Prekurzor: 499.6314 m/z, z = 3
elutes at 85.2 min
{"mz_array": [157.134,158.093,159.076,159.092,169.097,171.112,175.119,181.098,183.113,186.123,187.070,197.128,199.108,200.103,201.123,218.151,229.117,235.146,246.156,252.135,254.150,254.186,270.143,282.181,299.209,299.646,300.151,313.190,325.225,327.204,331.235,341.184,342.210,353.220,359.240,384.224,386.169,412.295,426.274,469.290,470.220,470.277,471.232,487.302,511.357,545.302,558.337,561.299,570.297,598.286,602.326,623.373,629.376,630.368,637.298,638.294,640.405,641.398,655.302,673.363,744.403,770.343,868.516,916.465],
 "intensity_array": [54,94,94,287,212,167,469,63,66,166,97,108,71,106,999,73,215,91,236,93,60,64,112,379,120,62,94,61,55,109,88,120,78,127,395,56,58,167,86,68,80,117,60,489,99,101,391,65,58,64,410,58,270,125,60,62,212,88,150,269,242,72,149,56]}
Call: (+57.02)-LKIVELDAAQLAR
Probability: 55%
Also possible: LK(+57.02)IVELDAAQLAR (prob. 30%)
Protein's organism: Cupriavidus metallidurans
Peak annotations (top candidate): {"201.123": "internal-VE-CO", "487.302": "y4", "175.119": "y1", "359.240": "y3", "558.337": "y5", "282.181": "b2-NH3", "629.376": "y6", "744.403": "y7", "246.156": "y2", "229.117": "internal-VE", "640.405": "b5", "412.295": "b3", "171.112": "b1", "868.516": "b7", "299.209": "b2", "470.277": "b8++", "200.103": "internal-AQ", "511.357": "b4", "187.070": "internal-DA", "159.076": "internal-DA-CO", "158.093": "y1-NH3", "342.210": "y3-NH3", "469.290": "y4-H2O", "313.190": "internal-AQL", "386.169": "internal-DAAQ", "623.373": "b5-NH3", "384.224": "internal-AAQL"}

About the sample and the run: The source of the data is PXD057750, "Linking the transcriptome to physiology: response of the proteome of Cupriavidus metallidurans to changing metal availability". The biological source of the sample is Cupriavidus metallidurans CH34. The sample: medium: Tris-buffered mineral salt medium with sodium gluconate. Protease for the digest: trypsin. Data were collected with HCD fragmentation on Orbitrap Exploris 480.